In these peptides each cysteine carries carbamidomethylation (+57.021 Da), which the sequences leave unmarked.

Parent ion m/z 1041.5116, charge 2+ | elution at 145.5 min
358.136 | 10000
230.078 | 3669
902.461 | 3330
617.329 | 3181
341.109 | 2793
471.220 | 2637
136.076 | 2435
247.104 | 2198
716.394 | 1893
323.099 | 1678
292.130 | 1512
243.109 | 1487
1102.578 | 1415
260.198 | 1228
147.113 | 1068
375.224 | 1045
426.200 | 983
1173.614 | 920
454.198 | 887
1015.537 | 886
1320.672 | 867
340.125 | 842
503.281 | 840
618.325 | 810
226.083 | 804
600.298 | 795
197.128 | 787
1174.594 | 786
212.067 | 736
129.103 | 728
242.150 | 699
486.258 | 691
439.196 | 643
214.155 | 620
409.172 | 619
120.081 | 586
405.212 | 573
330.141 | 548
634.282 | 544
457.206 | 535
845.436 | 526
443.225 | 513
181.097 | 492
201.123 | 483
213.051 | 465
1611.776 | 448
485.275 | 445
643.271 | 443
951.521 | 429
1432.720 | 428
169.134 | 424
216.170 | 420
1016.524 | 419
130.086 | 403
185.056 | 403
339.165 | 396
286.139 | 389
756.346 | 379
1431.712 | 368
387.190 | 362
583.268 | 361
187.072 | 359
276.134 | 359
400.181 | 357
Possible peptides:
1) DNQIYQFASIGEVNQDLK (0.99)
Theoretical neutral mass: 2081.0065 Da | Error: +1.0 ppm | Backbone bonds with an ion: 16 of 17 | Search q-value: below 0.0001 | From protein: Acyl-[acyl-carrier-protein]--UDP-N-acetylglucosamine O-acyltransferase (lpxA, B4F258) | Protein positions: 59-76 | Species: Proteus mirabilis | Precursor neutral mass: 2081.009 Da | Stretches of unproven order: D1-N2
Peak assignments: 147.113: y1 | 260.198: y2 | 375.224: y3 | 503.281: y4 | 617.329: y5 | 716.394: y6 | 845.436: y7 | 902.461: y8 | 1015.537: y9 | 1102.578: y10 | 1173.614: y11 | 1320.672: y12 | 230.078: b2 | 358.136: b3 | 471.220: b4 | 634.282: b5 | 129.103: y1-18 | 130.086: y1-17 | 485.275: y4-18 | 486.258: y4-17 | 600.298: y5-17 | 1431.712: y13-17 | 212.067: b2-18 | 213.051: b2-17 | 340.125: b3-18 | 341.109: b3-17 | 454.198: b4-17 | 330.141: a3 | 443.225: a4 | 187.072: GE internal | 201.123: SI internal | 214.155: QI-28 internal | 242.150: QI internal | 243.109: NQ internal | 276.134: QF internal | 286.139: GEV internal | 292.130: YQ internal | 387.190: SIGE internal | 400.181: GEVN internal | 405.212: QIY internal | 439.196: YQF internal | 457.206: VNQD internal | 120.081: immonium F | 136.076: immonium Y | 1432.720: y13-17 13C

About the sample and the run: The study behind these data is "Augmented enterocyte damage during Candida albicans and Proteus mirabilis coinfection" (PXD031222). Organisms in this study: Candida albicans and Proteus mirabilis HI4320. Recorded for this sample: strain: HI4320; medium: KBM cell culture medium; treatment: none (unconditioned medium); time: 5 h. Digestion: trypsin. Which instrument? Q Exactive HF.